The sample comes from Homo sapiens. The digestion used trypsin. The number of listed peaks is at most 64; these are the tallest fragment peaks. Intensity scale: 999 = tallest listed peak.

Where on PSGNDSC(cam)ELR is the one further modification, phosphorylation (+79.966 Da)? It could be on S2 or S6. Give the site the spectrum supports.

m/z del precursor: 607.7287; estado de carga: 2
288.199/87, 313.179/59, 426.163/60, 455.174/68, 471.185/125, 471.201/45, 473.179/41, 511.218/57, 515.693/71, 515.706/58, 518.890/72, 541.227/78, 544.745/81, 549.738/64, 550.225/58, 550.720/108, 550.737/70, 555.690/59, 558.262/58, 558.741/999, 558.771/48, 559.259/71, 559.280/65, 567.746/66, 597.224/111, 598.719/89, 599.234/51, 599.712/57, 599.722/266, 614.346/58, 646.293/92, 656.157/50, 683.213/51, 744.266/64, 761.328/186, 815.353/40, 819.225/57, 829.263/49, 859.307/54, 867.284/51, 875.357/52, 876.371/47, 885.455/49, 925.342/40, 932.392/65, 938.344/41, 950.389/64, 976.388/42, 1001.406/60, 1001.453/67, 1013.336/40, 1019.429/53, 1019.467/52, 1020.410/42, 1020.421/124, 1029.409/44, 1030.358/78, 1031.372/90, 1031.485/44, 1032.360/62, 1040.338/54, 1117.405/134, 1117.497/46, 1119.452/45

On the basis of b5 at 471.185, y8(2+) at 515.693 and y8 at 1030.358, the site that fits is S6, not S2. The modification is placed on S6, which gives PSGNDS(ph)C(cam)ELR.

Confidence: near certain, 99%
Identified fragments:
| m/z | ion |
|---|---|
| 558.74 | p-98(2+) |
| 761.33 | y6-98 |
| 1117.41 | y9 |
| 471.19 | b5 |
| 646.29 | y5-98 |
| 598.72 | p-18(2+) |
| 288.20 | y2 |
| 1030.36 | y8 |
| 515.69 | y8(2+) |
| 559.26 | y4-18 |
| 932.39 | y8-98 |
| 744.27 | y5 |
| 1040.34 | b9 |
| 859.31 | y6 |
| 1019.43 | y9-98 |
| 875.36 | y7-98 |
| 829.26 | b8-98 |
| 1013.34 | y8-17 |